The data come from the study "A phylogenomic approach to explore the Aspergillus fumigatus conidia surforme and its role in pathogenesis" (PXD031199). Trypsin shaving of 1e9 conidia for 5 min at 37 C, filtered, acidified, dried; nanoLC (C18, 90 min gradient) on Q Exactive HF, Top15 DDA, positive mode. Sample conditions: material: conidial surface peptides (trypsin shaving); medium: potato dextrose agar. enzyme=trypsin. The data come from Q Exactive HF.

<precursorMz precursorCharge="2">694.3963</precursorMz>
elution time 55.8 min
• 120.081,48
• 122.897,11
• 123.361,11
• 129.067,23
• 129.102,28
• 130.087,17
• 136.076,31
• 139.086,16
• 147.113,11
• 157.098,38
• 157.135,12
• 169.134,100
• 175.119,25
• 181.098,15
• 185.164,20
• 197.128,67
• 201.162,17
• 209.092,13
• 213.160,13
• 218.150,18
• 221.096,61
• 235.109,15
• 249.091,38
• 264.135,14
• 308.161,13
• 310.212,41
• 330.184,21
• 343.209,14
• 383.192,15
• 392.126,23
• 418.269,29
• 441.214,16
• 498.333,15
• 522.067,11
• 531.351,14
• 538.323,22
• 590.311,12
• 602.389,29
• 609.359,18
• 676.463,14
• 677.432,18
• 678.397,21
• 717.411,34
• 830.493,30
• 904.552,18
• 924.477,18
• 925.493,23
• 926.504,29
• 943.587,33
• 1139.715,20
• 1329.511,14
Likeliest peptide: M(ox)TPVLLDALTVAK, 0.99
PTMs: oxidation on M1; Elemental formula: C62H110N14O19S; Theoretical neutral mass: 1386.7792 Da; Precursor mass error: -0.9 ppm; Explained intensity: 36%; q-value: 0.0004; Precursor neutral mass: 1386.778 Da
Peak identities:
129.102: y1-H2O
130.087: y1-NH3
147.113: y1
218.150: y2
221.096: a2
249.091: b2
310.212: int(PVL)
418.269: y4
531.351: y5
538.323: int(PVLLD)
602.389: y6
609.359: int(PVLLDA)
717.411: y7
830.493: y8
943.587: y9
1139.715: y11